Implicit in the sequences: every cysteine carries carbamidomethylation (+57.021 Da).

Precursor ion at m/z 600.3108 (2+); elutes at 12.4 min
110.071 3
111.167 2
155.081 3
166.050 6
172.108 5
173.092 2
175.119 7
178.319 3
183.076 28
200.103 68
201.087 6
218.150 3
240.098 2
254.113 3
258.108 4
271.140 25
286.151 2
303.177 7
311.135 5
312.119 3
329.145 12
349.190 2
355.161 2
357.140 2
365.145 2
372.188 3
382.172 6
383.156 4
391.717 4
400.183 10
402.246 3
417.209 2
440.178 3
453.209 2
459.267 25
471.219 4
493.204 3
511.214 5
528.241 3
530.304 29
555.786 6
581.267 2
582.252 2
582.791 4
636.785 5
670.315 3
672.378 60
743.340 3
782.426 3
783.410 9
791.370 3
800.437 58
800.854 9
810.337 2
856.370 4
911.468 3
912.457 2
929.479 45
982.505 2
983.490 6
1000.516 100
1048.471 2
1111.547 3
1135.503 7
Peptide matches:
- AQAEQAAAGVQR (near certain)
Molecular formula: C48H82N18O18
Calculated mass: 1198.6054 Da
Mass error: +1.3 ppm
Explained intensity: 86%
Bonds covered: 9 of 11
Order taken from the database: A1-Q2
Interpreted peaks:
110.071 3 ?
111.167 2 ?
155.081 3 ?
166.050 6 ?
172.108 5 a2
173.092 2 internal-AE-CO
175.119 7 y1
178.319 3 ?
183.076 28 b2-NH3
200.103 68 b2
201.087 6 internal-AE
218.150 3 ?
240.098 2 internal-EQ-H2O
254.113 3 b3-NH3
258.108 4 internal-EQ
271.140 25 b3
286.151 2 y2-NH3
303.177 7 y2
311.135 5 internal-QAE-H2O
312.119 3 ?
329.145 12 internal-QAE
349.190 2 ?
355.161 2 ?
357.140 2 ?
365.145 2 ?
372.188 3 a4
382.172 6 b4-H2O
383.156 4 b4-NH3
391.717 4 ?
400.183 10 b4
402.246 3 y3
417.209 2 ?
440.178 3 ?
453.209 2 ?
459.267 25 y4
471.219 4 ?
493.204 3 ?
511.214 5 b5-NH3
528.241 3 b5
530.304 29 y5
555.786 6 y11-H2O^2
581.267 2 b6-H2O
582.252 2 b6-NH3
582.791 4 ?
636.785 5 ?
670.315 3 b7
672.378 60 y7
743.340 3 ?
782.426 3 ?
783.410 9 y8-NH3
791.370 3 ?
800.437 58 y8
800.854 9 ?
810.337 2 ?
856.370 4 ?
911.468 3 y9-H2O
912.457 2 y9-NH3
929.479 45 y9
982.505 2 y10-H2O
983.490 6 y10-NH3
1000.516 100 y10
1048.471 2 ?
1111.547 3 y11-NH3
1135.503 7 ?

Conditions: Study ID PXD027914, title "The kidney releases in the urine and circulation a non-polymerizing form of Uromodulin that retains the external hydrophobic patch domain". The sample: organism: Homo sapiens; method: Orbitrap Fusion Lumos, trypsin digest, EThcD. Peptides were produced with trypsin as the protease. Ions fragmented via HCD.